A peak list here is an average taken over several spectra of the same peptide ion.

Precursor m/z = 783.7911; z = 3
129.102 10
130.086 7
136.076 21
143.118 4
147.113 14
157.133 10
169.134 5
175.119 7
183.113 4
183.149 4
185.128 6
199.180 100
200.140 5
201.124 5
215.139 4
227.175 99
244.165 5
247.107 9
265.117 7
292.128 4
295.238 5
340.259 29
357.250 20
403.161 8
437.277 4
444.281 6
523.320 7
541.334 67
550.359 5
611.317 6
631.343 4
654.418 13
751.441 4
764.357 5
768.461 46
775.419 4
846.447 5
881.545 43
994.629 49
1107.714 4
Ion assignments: 129.102 y1-H2O | 130.086 y1-NH3 | 147.113 y1 | 199.180 internal LL-CO | 227.175 internal LL | 340.259 internal LLL | 357.250 y3 | 444.281 y4 | 523.320 y5-H2O | 541.334 y5 | 654.418 y6 | 751.441 y7-NH3 | 768.461 y7 | 881.545 y8 | 994.629 y9 | 1107.714 y10
Proposed sequence: QAM[+15.9949]WNGLRRLLLLNIPSPIK
Match confidence: 0.85
Lower-ranked matches: QAMW[+15.9949]NGLRRLLLLNIPSPIK, 0.05
The peaks do not settle the modification site.
Modifications: oxidation on M3 | Calculated monoisotopic mass: 2348.3515 Da | Intensity explained: 78% | Backbone bonds with an ion: 9 of 19 | Species: Escherichia coli

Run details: Species of origin: Escherichia coli. Frag. method: HCD.